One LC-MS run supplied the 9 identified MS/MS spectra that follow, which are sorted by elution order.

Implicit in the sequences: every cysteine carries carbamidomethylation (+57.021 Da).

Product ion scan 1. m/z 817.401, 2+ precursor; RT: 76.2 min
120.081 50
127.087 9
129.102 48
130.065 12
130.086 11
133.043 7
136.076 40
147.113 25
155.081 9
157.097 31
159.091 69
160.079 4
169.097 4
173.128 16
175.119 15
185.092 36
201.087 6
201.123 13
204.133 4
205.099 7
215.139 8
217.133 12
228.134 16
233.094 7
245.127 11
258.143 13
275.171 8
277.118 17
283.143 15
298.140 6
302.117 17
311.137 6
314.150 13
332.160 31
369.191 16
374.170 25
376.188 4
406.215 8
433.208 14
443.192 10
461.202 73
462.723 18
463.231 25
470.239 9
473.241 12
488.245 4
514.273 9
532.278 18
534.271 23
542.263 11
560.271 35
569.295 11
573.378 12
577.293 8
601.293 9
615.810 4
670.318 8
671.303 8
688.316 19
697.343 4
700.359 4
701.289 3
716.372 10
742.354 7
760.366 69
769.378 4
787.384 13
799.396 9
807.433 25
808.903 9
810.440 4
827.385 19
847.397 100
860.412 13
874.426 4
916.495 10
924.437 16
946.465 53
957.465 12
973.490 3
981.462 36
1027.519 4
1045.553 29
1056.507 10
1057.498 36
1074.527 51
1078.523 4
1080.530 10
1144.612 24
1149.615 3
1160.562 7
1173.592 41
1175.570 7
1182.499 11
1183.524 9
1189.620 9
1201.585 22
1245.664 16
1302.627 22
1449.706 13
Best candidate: SPFEVQVGP[Oxidation]E[Methyl]AGMQK
Confidence: very likely
Share of listed intensity explained: 55% | Order not shown by the fragments: S1-P2, G8-P9
Fragment matches: 847.40 (y8), 461.20 (b4), 946.47 (y9), 1074.53 (y10), 120.08 (immonium F), 129.10 (y1-H2O), 1173.59 (y11), 185.09 (b2), 1057.50 (y10-NH3), 560.27 (b5), 157.10 (a2), 332.16 (b3), 374.17 (internal-PFE), 463.23 (y4), 147.11 (y1), 534.27 (y5), 1302.63 (y12), 827.39 (b8-NH3), 532.28 (a5), 277.12 (internal-FE), 228.13 (internal-VQ), 433.21 (a4), 314.15 (b3-H2O), 258.14 (y2-NH3), 1449.71 (y13), 957.47 (b9), 473.24 (internal-PFEV), 217.13 (internal-PF-CO), 130.09 (y1-NH3), 542.26 (b5-H2O), 245.13 (internal-PF), 443.19 (b4-H2O), 1056.51 (y10-H2O), 601.29 (internal-PFEVQ), 275.17 (y2), 670.32 (b6-H2O), 406.22 (y3), 671.30 (b6-NH3), 376.19 (internal-FEV)

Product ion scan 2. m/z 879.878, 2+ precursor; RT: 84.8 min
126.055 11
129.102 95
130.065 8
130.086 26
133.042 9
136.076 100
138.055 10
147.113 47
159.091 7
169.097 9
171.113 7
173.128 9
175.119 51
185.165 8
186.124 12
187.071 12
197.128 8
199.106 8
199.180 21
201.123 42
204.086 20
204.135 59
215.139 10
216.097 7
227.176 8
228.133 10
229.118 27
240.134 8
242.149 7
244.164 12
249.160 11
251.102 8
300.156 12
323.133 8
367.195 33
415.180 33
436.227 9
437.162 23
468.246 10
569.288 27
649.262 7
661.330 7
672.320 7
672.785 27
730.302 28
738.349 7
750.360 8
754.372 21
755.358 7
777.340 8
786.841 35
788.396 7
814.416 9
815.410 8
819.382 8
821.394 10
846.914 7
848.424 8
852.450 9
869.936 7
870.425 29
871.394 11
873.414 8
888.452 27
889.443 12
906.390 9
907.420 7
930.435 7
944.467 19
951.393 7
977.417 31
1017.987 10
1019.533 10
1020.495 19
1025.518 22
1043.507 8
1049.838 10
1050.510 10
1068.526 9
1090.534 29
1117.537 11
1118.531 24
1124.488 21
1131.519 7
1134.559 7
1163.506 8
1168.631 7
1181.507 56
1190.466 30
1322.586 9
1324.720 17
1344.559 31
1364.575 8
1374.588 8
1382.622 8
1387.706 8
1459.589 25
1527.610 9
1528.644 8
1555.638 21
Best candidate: ADIDYGFAEADTTYGK + a sodium ion in place of a proton (+21.982 Da) (site open)
Confidence: very likely
Fragment matches: 136.08 (immonium Y), 129.10 (y1-H2O), 204.14 (y2), 1181.51 (y11), 147.11 (y1), 201.12 (internal-DI-CO), 786.84 (y14²⁺), 367.20 (y3), 415.18 (b4), 977.42 (y9), 1344.56 (y12), 1190.47 (b11), 730.30 (y13²⁺), 569.29 (y5), 672.79 (y12²⁺), 229.12 (internal-DI), 130.09 (y1-NH3), 1459.59 (y13), 1124.49 (y10), 1555.64 (b14), 187.07 (b2), 186.12 (y2-H2O), 300.16 (b3), 468.25 (y4), 906.39 (y8), 777.34 (y7), 1163.51 (y11-H2O)

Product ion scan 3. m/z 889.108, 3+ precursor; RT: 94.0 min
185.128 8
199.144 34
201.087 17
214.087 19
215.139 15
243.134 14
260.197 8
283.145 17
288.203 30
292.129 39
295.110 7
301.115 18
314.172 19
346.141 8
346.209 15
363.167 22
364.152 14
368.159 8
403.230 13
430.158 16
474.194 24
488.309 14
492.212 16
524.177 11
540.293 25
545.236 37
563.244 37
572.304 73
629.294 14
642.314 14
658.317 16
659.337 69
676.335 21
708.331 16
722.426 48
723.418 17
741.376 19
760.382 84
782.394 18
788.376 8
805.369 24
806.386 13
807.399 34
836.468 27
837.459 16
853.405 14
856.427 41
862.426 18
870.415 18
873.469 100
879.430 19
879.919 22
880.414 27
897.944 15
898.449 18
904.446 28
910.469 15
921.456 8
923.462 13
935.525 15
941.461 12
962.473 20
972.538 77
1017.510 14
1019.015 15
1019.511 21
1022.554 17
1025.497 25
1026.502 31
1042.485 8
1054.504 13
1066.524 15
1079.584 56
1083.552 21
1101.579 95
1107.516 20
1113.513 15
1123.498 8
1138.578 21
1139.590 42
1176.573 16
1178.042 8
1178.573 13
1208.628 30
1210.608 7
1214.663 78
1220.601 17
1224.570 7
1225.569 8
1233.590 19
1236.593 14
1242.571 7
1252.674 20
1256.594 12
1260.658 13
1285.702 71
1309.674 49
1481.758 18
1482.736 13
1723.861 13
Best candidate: VVDGQELEAGDELTEGSVNPHDILK isolated at M+1
Confidence: near certain
Share of listed intensity explained: 28% | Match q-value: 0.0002 | Order not shown by the fragments: G4-Q5, G10-D11, P20-H21, D22-I23, L24-K25
Fragment matches: 1079.58 (y10), 1309.67 (y12), 722.43 (y6), 199.14 (b2), 1208.63 (y11), 836.47 (y7), 540.29 (y10²⁺), 1019.51 (y19²⁺ 13C), 1138.58 (y21-H2O²⁺), 1083.55 (y20²⁺), 962.47 (y18²⁺), 741.38 (b7), 314.17 (b3), 1233.59 (y23²⁺), 301.12 (internal-DGQ), 898.45 (y17²⁺ 13C), 870.42 (b8), 862.43 (y16²⁺), 1022.55 (y9), 430.16 (internal-DGQE), 935.53 (y8), 897.94 (y17²⁺), 1113.51 (b11), 1019.02 (y19²⁺), 488.31 (y4), 853.41 (b8-NH3), 923.46 (b9-H2O), 1723.86 (y16), 941.46 (b9), 260.20 (y2), 1242.57 (b12), 1224.57 (y23-H2O²⁺)

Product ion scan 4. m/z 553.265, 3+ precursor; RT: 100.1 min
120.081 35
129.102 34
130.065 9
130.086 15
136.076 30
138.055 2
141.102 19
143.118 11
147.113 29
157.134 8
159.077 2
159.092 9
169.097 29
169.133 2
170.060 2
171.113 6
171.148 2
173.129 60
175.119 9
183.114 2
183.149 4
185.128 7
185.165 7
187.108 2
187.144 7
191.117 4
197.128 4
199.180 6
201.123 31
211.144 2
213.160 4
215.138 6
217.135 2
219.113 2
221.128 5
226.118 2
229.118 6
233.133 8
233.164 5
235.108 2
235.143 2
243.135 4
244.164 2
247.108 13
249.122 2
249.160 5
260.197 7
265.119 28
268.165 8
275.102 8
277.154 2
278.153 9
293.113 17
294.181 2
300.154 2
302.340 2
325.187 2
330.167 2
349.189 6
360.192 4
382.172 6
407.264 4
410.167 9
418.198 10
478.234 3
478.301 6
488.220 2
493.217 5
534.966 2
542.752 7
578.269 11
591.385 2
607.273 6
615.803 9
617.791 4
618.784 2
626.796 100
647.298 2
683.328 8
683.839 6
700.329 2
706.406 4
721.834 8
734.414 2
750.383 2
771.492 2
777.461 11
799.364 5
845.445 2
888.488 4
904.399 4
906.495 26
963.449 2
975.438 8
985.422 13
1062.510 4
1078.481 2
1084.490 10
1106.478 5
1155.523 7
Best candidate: EYIPAVGEGIEEAMK plus a sodium ion in place of a proton (+21.982 Da), site not determined
Confidence: very likely
Fragment matches: 626.80 (y12²⁺), 129.10 (y1-H2O), 136.08 (immonium Y), 147.11 (y1), 265.12 (a2), 293.11 (b2), 130.09 (y1-NH3), 985.42 (y9), 578.27 (y11²⁺), 1084.49 (y10), 418.20 (y12³⁺), 278.15 (y2), 683.33 (y13²⁺), 275.10 (b2-H2O), 268.17 (internal-PAV), 542.75 (y10²⁺), 1155.52 (y11), 349.19 (y3), 607.27 (y5), 493.22 (y9²⁺), 617.79 (y12-H2O²⁺), 478.23 (y4), 300.15 (internal-GIE), 325.19 (internal-PAVG)

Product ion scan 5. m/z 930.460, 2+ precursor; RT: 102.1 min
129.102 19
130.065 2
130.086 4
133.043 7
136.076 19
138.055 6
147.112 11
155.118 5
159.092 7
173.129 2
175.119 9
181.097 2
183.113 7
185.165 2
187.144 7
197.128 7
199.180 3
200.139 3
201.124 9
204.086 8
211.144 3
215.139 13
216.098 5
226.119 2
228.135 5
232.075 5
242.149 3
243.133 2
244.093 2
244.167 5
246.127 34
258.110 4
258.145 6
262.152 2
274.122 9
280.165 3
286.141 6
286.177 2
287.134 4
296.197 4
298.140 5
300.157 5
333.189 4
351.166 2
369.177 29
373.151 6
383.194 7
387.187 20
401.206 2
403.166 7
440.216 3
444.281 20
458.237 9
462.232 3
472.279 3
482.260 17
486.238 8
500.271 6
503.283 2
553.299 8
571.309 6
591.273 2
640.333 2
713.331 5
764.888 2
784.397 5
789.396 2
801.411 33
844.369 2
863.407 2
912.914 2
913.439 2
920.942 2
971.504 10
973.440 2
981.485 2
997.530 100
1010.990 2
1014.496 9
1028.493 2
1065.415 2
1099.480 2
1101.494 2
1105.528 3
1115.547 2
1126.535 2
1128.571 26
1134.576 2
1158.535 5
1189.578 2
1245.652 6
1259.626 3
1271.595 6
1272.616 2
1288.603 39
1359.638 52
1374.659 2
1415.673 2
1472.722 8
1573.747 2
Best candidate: ADVTIACMPVPIEEASR isolated at M+1
Confidence: near certain
Share of listed intensity explained: 57% | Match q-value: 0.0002 | Order not shown by the fragments: A1-V3, P9-V10, P11-I12
Fragment matches: 997.53 (y9), 1359.64 (y12), 1288.60 (y11), 801.41 (y7), 369.18 (b4-H2O), 1128.57 (y10), 387.19 (b4), 482.26 (b5-H2O), 215.14 (internal-TI), 175.12 (y1), 201.12 (internal-VT), 1472.72 (y13), 553.30 (b6-H2O), 183.11 (internal-VT-H2O), 187.14 (internal-TI-CO), 197.13 (internal-PV), 133.04 (immonium C(cam)), 258.15 (a3), 286.14 (b3), 500.27 (b5), 571.31 (b6), 713.33 (b7-H2O), 232.08 (internal-AC), 333.19 (y3), 472.28 (a5), 211.14 (internal-PI), 462.23 (y4), 844.37 (b8-H2O), 173.13 (internal-VT-CO), 920.94 (precursor-H2O²⁺), 591.27 (y5), 286.18 (internal-TIA), 262.15 (y2), 243.13 (internal-IE)

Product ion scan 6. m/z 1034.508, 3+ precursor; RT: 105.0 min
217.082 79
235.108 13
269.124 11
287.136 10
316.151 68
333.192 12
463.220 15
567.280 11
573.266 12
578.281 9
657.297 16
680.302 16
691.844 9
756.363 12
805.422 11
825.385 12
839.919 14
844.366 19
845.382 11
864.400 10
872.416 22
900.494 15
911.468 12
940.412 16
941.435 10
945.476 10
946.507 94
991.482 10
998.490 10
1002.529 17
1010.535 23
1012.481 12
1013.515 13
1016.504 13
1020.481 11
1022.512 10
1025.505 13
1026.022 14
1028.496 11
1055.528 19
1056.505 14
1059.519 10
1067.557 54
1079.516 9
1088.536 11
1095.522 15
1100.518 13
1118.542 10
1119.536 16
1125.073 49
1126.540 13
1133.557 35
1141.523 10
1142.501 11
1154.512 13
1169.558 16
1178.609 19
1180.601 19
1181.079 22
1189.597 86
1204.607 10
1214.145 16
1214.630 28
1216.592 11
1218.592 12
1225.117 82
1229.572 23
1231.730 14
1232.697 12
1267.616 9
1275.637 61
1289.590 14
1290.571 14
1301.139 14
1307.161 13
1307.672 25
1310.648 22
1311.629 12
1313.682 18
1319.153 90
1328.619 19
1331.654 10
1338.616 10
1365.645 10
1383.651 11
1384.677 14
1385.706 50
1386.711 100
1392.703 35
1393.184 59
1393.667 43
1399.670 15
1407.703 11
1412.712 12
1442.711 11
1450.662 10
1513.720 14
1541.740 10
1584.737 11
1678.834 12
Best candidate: SEVFSTAEDNQPSVLIQVYQGEREFAR isolated at M+2
Confidence: very likely
Share of listed intensity explained: 37% | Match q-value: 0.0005 | Order not shown by the fragments: S1-E2, P12-I16, Q17-V18, Y19-R27
Fragment matches: 946.51 (y16²⁺), 1319.15 (y23²⁺), 1189.60 (y20²⁺), 1225.12 (y21²⁺), 217.08 (b2), 316.15 (b3), 1275.64 (y22²⁺), 1067.56 (y18²⁺), 1125.07 (y19²⁺), 1010.54 (y17²⁺), 1181.08 (y20-NH3²⁺), 1310.65 (y23-NH3²⁺), 463.22 (b4), 1216.59 (y21-NH3²⁺), 1365.65 (y11-NH3), 578.28 (y9²⁺), 691.84 (y11²⁺)

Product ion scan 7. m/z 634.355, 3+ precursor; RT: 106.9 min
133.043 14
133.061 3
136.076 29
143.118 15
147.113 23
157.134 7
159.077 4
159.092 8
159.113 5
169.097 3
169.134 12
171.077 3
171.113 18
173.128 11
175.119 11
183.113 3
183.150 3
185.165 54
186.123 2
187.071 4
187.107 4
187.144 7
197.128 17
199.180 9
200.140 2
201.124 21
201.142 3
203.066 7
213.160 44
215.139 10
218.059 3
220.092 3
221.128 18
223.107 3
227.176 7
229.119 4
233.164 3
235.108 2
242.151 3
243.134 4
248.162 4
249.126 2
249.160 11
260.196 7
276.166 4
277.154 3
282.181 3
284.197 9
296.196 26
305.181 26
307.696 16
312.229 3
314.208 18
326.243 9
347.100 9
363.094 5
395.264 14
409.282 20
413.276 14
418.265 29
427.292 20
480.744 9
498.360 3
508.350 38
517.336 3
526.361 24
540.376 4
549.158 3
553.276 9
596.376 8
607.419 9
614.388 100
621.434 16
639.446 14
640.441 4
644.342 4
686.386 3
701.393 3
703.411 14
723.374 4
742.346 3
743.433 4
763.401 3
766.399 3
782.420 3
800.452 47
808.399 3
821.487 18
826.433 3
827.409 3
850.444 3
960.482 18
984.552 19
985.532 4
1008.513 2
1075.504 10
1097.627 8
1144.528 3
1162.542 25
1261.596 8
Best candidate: IVLTVLVSDCGEPVLGTK isolated at M+1
Confidence: near certain
Share of listed intensity explained: 71% | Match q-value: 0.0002 | Order not shown by the fragments: I1-V2
Fragment matches: 614.39 (y6), 185.17 (a2), 800.45 (y8), 213.16 (b2), 508.35 (b5-H2O), 418.27 (y4), 296.20 (internal-VLT-H2O), 305.18 (y3), 1162.54 (y11), 526.36 (b5), 147.11 (y1), 201.12 (y4-NH3²⁺), 427.29 (b4), 409.28 (b4-H2O), 314.21 (internal-VLT), 960.48 (y9), 171.11 (internal-LG), 197.13 (internal-PV), 621.43 (b6-H2O), 307.70 (y6²⁺), 143.12 (internal-LG-CO), 639.45 (b6), 133.04 (immonium C(cam)), 413.28 (internal-VLTV), 169.13 (internal-PV-CO), 215.14 (internal-LT), 1075.50 (y10), 347.10 (internal-CGE), 480.74 (y9²⁺), 326.24 (b3), 1261.60 (y12), 596.38 (y6-H2O), 187.14 (internal-LT-CO), 203.07 (internal-SD), 363.09 (internal-SDC), 159.11 (internal-VS-CO), 187.11 (internal-VS), 187.07 (internal-GE), 159.08 (internal-GT), 743.43 (y7), 248.16 (y2), 1144.53 (y11-H2O), 169.10 (internal-VS-H2O), 312.23 (internal-VLV), 517.34 (y5), 218.06 (internal-CG)

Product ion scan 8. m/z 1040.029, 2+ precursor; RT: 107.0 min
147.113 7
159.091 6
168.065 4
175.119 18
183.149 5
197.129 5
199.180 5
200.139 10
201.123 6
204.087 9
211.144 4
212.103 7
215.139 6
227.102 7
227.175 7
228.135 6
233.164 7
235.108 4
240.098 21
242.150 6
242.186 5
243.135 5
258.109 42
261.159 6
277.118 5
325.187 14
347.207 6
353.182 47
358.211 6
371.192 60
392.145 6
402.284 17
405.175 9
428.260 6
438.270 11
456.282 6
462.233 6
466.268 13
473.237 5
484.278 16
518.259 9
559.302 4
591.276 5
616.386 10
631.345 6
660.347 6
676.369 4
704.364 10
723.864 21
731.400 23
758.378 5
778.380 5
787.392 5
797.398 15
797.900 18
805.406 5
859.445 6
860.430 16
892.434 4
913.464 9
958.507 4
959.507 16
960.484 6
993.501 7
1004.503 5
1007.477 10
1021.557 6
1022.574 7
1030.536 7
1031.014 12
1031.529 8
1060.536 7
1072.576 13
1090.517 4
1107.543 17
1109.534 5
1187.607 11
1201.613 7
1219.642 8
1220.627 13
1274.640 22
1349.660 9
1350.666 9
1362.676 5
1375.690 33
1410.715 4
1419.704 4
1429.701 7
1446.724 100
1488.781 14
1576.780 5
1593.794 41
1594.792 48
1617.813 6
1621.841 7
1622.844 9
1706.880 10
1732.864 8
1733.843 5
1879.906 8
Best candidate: EQLIFPEINFDDVDKVR isolated at M+2
Confidence: very likely
Share of listed intensity explained: 57% | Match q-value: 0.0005 | Order not shown by the fragments: E1-Q2, F10-D11, D12-D14, K15-V16
Fragment matches: 1446.72 (y12), 371.19 (b3), 1594.79 (y13 13C), 353.18 (b3-H2O), 258.11 (b2), 1593.79 (y13), 731.40 (y6), 723.86 (y12²⁺), 240.10 (b2-H2O), 175.12 (y1), 797.90 (y13²⁺ 13C), 402.28 (y3), 1107.54 (y9), 484.28 (b4), 797.40 (y13²⁺), 466.27 (b4-H2O), 1220.63 (y10), 200.14 (internal-IN-CO), 1706.88 (y14), 1350.67 (y11 13C), 1349.66 (y11), 227.18 (internal-LI), 993.50 (y8), 227.10 (internal-PE), 233.16 (internal-IF-CO), 1429.70 (y12-NH3), 358.21 (internal-IFP), 631.35 (b5), 242.15 (internal-QL), 261.16 (internal-IF), 456.28 (a4), 228.14 (internal-IN), 215.14 (internal-EI-CO), 199.18 (internal-LI-CO), 243.14 (internal-EI), 1090.52 (y9-NH3)

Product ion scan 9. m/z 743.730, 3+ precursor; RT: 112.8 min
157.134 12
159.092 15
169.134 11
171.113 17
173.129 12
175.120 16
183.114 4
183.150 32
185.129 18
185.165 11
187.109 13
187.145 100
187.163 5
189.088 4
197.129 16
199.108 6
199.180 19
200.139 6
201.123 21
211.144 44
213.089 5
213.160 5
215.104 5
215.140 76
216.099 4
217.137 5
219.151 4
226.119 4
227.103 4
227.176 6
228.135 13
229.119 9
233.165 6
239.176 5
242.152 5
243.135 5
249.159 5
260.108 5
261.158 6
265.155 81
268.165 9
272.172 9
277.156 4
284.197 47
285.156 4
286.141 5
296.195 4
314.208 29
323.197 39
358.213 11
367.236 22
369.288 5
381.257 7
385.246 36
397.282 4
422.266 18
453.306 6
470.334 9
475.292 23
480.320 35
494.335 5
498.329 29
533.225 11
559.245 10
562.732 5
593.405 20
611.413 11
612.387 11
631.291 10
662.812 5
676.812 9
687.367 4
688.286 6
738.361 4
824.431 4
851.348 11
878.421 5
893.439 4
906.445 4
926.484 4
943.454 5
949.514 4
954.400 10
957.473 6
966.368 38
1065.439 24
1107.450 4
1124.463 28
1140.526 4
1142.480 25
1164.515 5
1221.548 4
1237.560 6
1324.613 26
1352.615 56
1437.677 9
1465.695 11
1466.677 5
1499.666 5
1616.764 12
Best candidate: TIVALLPDSGDRYYSTPLFV isolated at M+2
Confidence: very likely
Share of listed intensity explained: 40% | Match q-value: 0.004 | Order not shown by the fragments: T1-I2, P7-T16, P17-L18, F19-V20
Fragment matches: 187.15 (a2), 265.16 (y2), 215.14 (b2), 284.20 (internal-IVA), 385.25 (b4), 480.32 (b5-H2O), 498.33 (b5), 314.21 (b3), 475.29 (y4), 367.24 (b4-H2O), 593.41 (b6-H2O), 197.13 (b2-H2O), 1616.76 (y14), 611.41 (b6), 358.21 (internal-PLF), 470.33 (a5), 286.14 (internal-STP), 296.20 (b3-H2O), 397.28 (internal-IVAL)

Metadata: The peptides come from proteins digested with trypsin.